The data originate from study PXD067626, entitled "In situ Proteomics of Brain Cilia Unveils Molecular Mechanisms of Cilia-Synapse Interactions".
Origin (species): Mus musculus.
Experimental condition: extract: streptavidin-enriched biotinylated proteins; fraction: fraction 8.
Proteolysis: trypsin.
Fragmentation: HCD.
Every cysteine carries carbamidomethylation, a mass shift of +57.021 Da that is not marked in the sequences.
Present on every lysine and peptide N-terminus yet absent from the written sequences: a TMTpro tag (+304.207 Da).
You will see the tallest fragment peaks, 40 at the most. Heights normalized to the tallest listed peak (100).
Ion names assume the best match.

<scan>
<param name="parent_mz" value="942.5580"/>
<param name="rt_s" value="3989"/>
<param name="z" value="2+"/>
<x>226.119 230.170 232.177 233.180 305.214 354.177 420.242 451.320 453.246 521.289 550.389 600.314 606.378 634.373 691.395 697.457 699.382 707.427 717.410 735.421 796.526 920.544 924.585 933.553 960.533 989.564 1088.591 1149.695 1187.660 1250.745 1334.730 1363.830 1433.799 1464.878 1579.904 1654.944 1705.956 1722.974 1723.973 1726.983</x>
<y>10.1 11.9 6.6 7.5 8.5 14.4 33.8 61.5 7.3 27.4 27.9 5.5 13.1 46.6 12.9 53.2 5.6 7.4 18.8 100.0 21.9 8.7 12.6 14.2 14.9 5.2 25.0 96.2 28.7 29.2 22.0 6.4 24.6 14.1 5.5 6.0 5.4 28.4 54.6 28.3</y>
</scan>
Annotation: 451.320 = y1 +K, 550.389 = y2 +V, 697.457 = y3 +F, 796.526 = y4 +V, 924.585 = y5 +Q, 1149.695 = y7 +PQ, 1250.745 = y8 +T, 1363.830 = y9 +I, 1464.878 = y10 +T, 420.242 = b1 +D, 521.289 = b2 +T, 634.373 = b3 +I, 735.421 = b4 +T, 960.533 = b6 +PQ, 1088.591 = b7 +Q, 1187.660 = b8 +V, 1334.730 = b9 +F, 1433.799 = b10 +V, 717.410 = b4-18, 606.378 = a3, 707.427 = a4, 933.553 = p-18^2+, 226.119 = int(PQ), 354.177 = int(PQQ), 453.246 = int(PQQV), 600.314 = int(PQQVF), 699.382 = int(PQQVFV), 305.214 = cleaved tag
Peptide: DTITPQQVFVK (very strong)
Modified residues: only the fixed ones
Chemical formula: C74[13C]14H144N16[15N]4O24
Calculated monoisotopic mass: 1883.1013 Da
Precursor error: +0.1 ppm
Bonds covered: 9 of 10
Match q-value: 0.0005
Protein: Isoform Alpha of Protein PALS2 (Pals2, Q9JLB0-2)
Position in protein: 210-220
Order not fixed by the main ion series: P5-Q6